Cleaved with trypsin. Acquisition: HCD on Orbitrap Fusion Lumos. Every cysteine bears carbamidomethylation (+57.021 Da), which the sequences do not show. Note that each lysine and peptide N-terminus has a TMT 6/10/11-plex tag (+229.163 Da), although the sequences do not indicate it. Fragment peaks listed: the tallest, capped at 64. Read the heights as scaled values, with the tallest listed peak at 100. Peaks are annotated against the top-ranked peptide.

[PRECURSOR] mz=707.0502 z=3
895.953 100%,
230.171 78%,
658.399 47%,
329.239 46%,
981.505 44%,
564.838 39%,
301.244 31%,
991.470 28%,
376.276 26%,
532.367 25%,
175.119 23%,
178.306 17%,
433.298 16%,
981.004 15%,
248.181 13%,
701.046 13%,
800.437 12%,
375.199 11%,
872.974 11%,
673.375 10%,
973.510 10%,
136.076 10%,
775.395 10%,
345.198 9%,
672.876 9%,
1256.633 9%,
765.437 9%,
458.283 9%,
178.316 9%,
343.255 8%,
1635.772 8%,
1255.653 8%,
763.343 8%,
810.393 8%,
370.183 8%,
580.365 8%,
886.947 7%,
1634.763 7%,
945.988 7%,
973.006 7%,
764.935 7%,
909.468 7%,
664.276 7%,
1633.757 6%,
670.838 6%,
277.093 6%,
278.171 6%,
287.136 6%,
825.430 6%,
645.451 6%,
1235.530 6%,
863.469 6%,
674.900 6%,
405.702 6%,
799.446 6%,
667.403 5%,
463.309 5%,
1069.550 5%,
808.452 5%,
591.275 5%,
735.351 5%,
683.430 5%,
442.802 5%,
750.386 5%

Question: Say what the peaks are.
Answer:
| m/z | ion |
|---|---|
| 175.119 | y1 |
| 230.171 | cleaved tag |
| 287.136 | y2-17 |
| 301.244 | a1 |
| 329.239 | b1 |
| 375.199 | y3 |
| 442.802 | b4^2 |
| 564.838 | b6^2 |
| 591.275 | y5 |
| 672.876 | b8^2 |
| 673.375 | b8^2 isotope |
| 701.046 | prec-18^3 |
| 764.935 | b10^2 |
| 765.437 | b10^2 isotope |
| 775.395 | y7 |
| 799.446 | b11-18^2 |
| 800.437 | internal PTKED |
| 808.452 | b11^2 |
| 872.974 | b12^2 |
| 886.947 | y14-18^2 |
| 895.953 | y14^2 |
| 973.006 | b14^2 |
| 973.510 | b14^2 isotope |
| 991.470 | y9 |
| 1235.530 | y11 |

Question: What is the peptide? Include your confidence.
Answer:
  VPTKEDSEALSEAER, near certain

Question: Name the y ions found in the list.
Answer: y1, y3, y5, y7, y9, y11 and y14.

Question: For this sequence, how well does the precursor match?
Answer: Compared with the calculated m/z (707.0476), the error amounts to +3.7 ppm.

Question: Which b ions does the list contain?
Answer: b1, b4, b6, b8, b10, b11, b12 and b14.

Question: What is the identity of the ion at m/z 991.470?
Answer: You are looking at y9 at m/z 991.470, which corresponds to the last 9 residues (SEALSEAER), charge 1+.